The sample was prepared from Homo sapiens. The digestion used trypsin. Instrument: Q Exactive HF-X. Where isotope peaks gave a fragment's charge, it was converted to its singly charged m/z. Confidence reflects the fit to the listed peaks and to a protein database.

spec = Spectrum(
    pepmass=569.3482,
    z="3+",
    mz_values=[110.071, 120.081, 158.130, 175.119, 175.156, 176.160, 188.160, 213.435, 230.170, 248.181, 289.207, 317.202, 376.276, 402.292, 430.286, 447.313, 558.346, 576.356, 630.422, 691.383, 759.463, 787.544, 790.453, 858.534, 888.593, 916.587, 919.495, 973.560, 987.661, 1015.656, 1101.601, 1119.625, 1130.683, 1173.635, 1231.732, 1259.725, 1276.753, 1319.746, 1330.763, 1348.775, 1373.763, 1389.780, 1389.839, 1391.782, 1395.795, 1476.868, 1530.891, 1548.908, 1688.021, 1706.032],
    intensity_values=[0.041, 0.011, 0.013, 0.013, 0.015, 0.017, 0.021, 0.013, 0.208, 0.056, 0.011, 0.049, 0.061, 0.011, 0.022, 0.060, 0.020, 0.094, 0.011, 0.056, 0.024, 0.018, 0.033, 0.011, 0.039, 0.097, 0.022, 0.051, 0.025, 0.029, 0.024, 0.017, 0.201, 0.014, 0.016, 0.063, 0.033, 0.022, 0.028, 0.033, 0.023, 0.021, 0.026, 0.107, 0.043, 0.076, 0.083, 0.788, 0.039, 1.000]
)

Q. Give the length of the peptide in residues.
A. 9 amino acid residues.

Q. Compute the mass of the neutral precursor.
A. By the relation M = (m/z − 1.00728) × 3, M is 1705.023 Da.

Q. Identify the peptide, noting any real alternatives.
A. [TMT6plex]-SIK[TMT6plex]EVDEAK[TMT6plex], 0.99

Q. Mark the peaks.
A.
mz,ion
230.170,tag ion
289.207,a1
317.202,b1
376.276,y1
402.292,a2
430.286,b2
447.313,y2
558.346,y3-H2O
576.356,y3
691.383,y4
787.544,b3
790.453,y5
888.593,a4
916.587,b4
919.495,y6
987.661,a5
1015.656,b5
1130.683,b6
1231.732,a7
1259.725,b7
1276.753,y7
1330.763,b8
1389.839,y8
1706.032,precursor

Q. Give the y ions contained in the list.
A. y1, y2, y3, y4, y5, y6, y7 and y8.